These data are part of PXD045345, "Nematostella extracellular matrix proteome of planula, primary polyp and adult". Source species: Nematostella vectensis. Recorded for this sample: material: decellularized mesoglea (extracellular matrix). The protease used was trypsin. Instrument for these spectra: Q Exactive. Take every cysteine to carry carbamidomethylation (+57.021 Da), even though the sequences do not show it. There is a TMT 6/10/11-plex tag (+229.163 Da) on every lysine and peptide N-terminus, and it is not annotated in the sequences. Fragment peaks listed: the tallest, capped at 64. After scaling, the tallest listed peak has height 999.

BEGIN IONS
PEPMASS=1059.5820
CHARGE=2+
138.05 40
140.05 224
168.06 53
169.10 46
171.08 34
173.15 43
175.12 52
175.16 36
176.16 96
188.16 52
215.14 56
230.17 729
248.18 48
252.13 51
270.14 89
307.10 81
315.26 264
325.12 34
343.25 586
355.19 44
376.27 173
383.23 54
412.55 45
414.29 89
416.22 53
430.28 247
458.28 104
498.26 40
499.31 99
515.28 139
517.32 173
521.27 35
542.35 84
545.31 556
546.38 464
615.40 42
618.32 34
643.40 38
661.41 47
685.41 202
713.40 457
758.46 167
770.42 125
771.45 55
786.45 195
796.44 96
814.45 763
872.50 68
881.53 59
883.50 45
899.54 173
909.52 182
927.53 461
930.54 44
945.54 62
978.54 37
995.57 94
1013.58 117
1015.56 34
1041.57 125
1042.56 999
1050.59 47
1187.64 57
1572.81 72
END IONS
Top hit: IAQTQTVTDTAPDGIK picked at isotope +1
P(correct): 90%
Runners-up: n/a
Mods: only the fixed ones
Intensity explained: 31%
Protein match: Integrin beta (NEMVEDRAFT_v1g80868, A7RGD5)
Taxon: Nematostella vectensis
Stretches of unproven order: V7-D9, T10-A11, G14-I15
Peaks accounted for:
* 230.17 = whole tag
* 343.25 = b1
* 546.38 = y3
* 315.26 = a1
* 376.27 = y1
* 758.46 = y5
* 414.29 = b2
* 270.14 = int. TAP
* 542.35 = b3
* 872.50 = b6
* 1187.64 = b9
* 771.45 = b5
* 252.13 = int. TAP-18
* 661.41 = y4
* 930.54 = y7
* 615.40 = a4
* 643.40 = b4